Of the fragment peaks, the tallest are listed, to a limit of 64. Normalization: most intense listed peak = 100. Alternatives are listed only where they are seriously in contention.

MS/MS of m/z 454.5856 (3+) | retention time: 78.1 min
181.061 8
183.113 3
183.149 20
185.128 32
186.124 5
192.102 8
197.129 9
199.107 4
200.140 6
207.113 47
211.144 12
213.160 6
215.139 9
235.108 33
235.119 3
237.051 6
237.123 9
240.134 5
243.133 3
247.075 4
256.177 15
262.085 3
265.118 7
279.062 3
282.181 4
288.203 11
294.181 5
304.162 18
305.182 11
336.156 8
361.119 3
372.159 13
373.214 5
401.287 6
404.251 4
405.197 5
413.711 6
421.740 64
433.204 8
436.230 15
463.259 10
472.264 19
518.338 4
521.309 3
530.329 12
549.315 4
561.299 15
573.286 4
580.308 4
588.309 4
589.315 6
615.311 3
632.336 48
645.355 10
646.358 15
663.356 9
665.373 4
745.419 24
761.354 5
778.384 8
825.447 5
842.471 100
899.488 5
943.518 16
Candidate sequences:
  ALAYTPLAKEER, 99%
Monoisotopic mass: 1360.7351 Da
Precursor error: -0.1 ppm
Cleavages seen: 8 of 11
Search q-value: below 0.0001
Protein's organism: Chlorobaculum tepidum
Observed mass: 1360.735 Da
Order not shown by the fragments: A1-L2, A3-Y4, E11-R12
Fragment matches: 183.15 [int(PL-CO)], 185.13 [b2], 199.11 [int(TP)], 200.14 [int(AK)], 207.11 [int(AY-CO)], 211.14 [int(PL)], 235.11 [int(AY)], 237.12 [int(YT-CO)], 265.12 [int(YT)], 282.18 [int(PLA)], 304.16 [y2], 336.16 [int(AYT)], 373.21 [y6 2+], 421.74 [y7 2+], 433.20 [y3], 463.26 [y8-H2O 2+], 472.26 [y8 2+], 561.30 [y4], 580.31 [y10-H2O 2+], 589.32 [y10 2+], 615.31 [y5-NH3], 632.34 [y5], 745.42 [y6], 825.45 [y7-NH3], 842.47 [y7], 943.52 [y8]
Probable co-eluting peptide: MDNLGFGR, charge 2, m/z 455.22; its peaks: 247.08 [b2], 361.12 [b3], 436.23 [y4], 549.32 [y5], 663.36 [y6], 778.38 [y7]

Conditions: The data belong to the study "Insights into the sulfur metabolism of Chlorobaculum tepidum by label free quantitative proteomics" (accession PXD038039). The specimen is from Chlorobaculum tepidum TLS. The sample: material: whole cell lysate; time: 20 hours post incubation. Protein cleavage by trypsin. Peptide fragmentation: HCD.